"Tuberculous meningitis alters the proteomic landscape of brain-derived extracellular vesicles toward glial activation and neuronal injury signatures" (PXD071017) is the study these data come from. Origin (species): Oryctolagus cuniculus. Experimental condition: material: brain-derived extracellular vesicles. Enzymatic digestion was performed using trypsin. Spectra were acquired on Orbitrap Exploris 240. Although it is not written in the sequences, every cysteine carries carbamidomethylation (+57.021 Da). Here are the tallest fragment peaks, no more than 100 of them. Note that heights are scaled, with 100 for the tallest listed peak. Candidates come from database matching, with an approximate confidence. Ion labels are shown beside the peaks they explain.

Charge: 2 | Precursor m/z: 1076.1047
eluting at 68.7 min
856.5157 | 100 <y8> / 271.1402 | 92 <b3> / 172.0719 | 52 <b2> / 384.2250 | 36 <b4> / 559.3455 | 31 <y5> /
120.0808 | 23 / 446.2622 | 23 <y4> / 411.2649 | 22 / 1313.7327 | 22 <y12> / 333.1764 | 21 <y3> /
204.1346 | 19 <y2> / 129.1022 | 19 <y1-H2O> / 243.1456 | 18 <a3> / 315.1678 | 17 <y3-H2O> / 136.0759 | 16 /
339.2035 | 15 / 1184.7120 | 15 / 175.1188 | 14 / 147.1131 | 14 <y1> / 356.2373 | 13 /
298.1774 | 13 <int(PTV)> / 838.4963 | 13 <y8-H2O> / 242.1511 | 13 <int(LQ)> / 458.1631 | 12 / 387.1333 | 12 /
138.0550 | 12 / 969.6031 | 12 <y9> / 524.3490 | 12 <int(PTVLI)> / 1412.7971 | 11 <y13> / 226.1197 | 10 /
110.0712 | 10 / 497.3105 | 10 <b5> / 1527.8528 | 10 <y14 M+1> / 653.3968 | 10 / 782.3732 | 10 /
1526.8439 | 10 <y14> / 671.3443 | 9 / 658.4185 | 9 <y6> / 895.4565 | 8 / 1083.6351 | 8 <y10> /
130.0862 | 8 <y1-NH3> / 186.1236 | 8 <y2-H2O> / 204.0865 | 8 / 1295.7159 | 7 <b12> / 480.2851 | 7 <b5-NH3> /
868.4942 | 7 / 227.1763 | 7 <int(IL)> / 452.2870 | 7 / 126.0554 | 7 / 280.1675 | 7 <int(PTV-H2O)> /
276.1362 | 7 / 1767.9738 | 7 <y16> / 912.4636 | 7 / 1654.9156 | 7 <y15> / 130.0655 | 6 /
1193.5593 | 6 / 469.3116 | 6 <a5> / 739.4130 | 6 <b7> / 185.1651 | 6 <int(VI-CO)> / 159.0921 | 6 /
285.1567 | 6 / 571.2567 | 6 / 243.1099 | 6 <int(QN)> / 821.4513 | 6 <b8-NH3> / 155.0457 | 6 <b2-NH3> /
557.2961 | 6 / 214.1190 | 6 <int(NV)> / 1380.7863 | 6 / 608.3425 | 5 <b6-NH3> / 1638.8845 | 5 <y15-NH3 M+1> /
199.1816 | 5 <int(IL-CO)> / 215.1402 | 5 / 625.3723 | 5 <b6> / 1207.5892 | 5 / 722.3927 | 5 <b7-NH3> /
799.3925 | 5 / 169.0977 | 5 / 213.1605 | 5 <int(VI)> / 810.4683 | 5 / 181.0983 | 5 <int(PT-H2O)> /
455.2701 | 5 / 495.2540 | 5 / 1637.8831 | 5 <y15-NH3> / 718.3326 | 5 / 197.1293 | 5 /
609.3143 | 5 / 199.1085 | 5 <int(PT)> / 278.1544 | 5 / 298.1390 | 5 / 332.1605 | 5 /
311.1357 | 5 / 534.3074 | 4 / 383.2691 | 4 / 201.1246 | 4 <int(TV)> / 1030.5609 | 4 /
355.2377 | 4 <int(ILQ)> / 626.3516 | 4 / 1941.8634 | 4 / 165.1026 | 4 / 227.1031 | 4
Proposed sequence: GNVILQNVETNIPTVLIEGK, probability 99%
Monoisotopic mass: 2150.1947 Da
Intensity explained: 65%
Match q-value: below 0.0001
Measured neutral mass: 2150.195 Da